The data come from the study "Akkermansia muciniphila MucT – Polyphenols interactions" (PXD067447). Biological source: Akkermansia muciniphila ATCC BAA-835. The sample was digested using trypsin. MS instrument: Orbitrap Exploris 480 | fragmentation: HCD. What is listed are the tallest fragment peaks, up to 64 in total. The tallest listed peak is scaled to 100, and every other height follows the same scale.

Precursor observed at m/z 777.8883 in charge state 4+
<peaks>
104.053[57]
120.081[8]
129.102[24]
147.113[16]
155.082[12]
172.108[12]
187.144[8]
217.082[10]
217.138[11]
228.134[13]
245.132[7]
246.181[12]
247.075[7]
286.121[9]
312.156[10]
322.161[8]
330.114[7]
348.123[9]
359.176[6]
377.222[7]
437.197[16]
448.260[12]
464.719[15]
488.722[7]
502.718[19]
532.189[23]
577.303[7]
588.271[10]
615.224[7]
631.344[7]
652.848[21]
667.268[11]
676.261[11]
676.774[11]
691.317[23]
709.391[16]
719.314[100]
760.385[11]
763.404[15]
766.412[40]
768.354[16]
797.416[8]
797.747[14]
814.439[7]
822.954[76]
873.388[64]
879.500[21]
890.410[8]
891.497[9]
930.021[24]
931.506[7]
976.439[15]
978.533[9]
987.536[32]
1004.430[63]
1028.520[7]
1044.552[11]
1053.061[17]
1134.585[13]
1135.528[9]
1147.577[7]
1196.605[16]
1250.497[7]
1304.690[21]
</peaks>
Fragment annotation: 147.113 [y1] | 246.181 [y2] | 377.222 [y3] | 448.260 [y4] | 577.303 [y5] | 763.404 [y7] | 891.497 [y8] | 1134.585 [y10] | 1304.690 [y12] | 652.848 [y12 2+] | 709.391 [y13 2+] | 766.412 [y14 2+] | 822.954 [y15 2+] | 879.500 [y16 2+] | 930.021 [y17 2+] | 987.536 [y18 2+] | 1053.061 [y19 2+] | 797.416 [y22 3+] | 588.271 [b6] | 719.314 [b7] | 873.388 [b9] | 437.197 [b9 2+] | 1004.430 [b10] | 502.718 [b10 2+] | 1250.497 [b12] | 129.102 [y1-H2O] | 814.439 [y15-NH3 2+] | 978.533 [y18-H2O 2+] | 667.268 [b13-H2O 2+] | 691.317 [a7] | 976.439 [a10] | 155.082 [internal PG] | 217.082 [internal ES] | 228.134 [internal LN] | 247.075 [internal MD] | 286.121 [internal MPG] | 330.114 [internal ESM-H2O] | 348.123 [internal ESM] | 532.189 [internal PGMMD] | 104.053 [imm M] | 797.747 [y22 3+ M+1]
Top hit: SGARESMPGMMDTILNLGLNEKSVEAMVK (99%)
Chemical formula: C129H222N36O44S4
Calculated mass: 3107.5123 Da
Intensity explained: 80%
Cleavages seen: 19 of 28
Protein match: Pyruvate, phosphate dikinase (Amuc_1974, B2UNS1)
Order not shown by the fragments: S1-S6, P8-G9, G18-L19, N20-E21, S23-V24